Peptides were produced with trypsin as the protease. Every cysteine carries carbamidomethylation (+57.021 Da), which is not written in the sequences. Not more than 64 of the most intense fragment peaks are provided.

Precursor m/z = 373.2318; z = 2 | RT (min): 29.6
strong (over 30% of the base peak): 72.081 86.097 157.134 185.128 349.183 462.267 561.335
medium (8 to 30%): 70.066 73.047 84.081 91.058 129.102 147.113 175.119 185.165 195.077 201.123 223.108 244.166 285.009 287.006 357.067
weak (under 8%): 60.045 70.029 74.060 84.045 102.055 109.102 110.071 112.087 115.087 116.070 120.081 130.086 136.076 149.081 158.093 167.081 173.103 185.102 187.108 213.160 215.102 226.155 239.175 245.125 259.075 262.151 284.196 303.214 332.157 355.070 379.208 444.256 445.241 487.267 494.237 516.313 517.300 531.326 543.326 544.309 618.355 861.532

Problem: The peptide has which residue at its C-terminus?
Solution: The residue is arginine (R).

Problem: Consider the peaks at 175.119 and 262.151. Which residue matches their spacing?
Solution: The gap is 87.032, which matches serine (S), residue mass 87.032.

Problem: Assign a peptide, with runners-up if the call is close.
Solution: ALVLSSR
Certainty: almost certain

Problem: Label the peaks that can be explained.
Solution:
imm. S: 60.045
imm. V: 72.081
imm. L/I: 86.097
imm. R-NH3: 112.087
a_2: 157.134
y_1-NH3: 158.093
y_1: 175.119
b_2: 185.128
int(LV-CO): 185.165
int(LS): 201.123
int(LV): 213.160
y_2-NH3: 245.125
y_2: 262.151
b_3: 284.196
y_3-NH3: 332.157
y_3: 349.183
y_4-H2O: 444.256
y_4-NH3: 445.241
y_4: 462.267
y_5-H2O: 543.326
y_5-NH3: 544.309
y_5: 561.335

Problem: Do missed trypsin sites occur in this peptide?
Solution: None present.

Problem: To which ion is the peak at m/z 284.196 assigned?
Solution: m/z: 284.196 | Ion: b_3 | Description: the first 3 residues (ALV), charge 1+

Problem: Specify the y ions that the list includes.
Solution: y1, y2, y3, y4 and y5.

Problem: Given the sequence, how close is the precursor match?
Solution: Theory gives m/z 373.2320; the error is then -0.5 ppm.